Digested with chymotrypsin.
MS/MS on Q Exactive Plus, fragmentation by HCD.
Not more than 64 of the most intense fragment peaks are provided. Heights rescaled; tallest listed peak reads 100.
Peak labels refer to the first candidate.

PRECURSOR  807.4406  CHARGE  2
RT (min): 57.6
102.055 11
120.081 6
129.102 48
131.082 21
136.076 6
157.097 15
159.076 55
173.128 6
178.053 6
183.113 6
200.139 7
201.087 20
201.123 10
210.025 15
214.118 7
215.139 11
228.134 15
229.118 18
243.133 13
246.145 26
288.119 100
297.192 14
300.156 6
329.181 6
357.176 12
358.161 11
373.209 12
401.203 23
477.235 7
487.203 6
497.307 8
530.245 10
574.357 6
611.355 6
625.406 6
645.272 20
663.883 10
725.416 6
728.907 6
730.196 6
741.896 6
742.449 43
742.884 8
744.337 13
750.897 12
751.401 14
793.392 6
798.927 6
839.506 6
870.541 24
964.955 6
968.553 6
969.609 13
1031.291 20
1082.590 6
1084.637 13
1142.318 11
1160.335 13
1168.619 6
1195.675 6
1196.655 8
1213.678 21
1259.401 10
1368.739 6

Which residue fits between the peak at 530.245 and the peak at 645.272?
The gap comes to 115.027. The residue that fits is aspartate (D), residue mass 115.027.

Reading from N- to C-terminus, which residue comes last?
Leucine or isoleucine, L/I.

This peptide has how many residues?
A total of 15 residues.

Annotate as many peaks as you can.
  246.145 y2
  574.357 y5
  742.449 y7
  870.541 y8
  969.609 y9
  1084.637 y10
  1213.678 y11
  663.883 y12²⁺
  159.076 b2
  288.119 b3
  401.203 b4
  530.245 b5
  645.272 b6
  744.337 b7
  1168.619 b11
  1368.739 b13
  741.896 b14²⁺
  228.134 y2-H2O
  229.118 y2-NH3
  725.416 y7-NH3
  1195.675 y11-H2O
  1196.655 y11-NH3
  131.082 a2
  373.209 a4
  798.927 p-NH3²⁺
  173.128 internal TV-CO
  183.113 internal TV-H2O
  200.139 internal AK
  201.087 internal AE
  201.123 internal TV
  214.118 internal VN
  215.139 internal EI-CO
  243.133 internal EI
  297.192 internal KPA
  358.161 internal IED
  487.203 internal EIED
  497.307 internal PAKTV
  611.355 internal PAKTVN
  102.055 immonium E

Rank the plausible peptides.
SAEIEDVKPAKTVNI
Assignment confidence: very strong, 99%

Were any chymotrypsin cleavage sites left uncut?
None.

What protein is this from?
NADH dehydrogenase [ubiquinone] 1 alpha subcomplex subunit 9, mitochondrial (NDUFA9, Q16795), residues 363 to 377.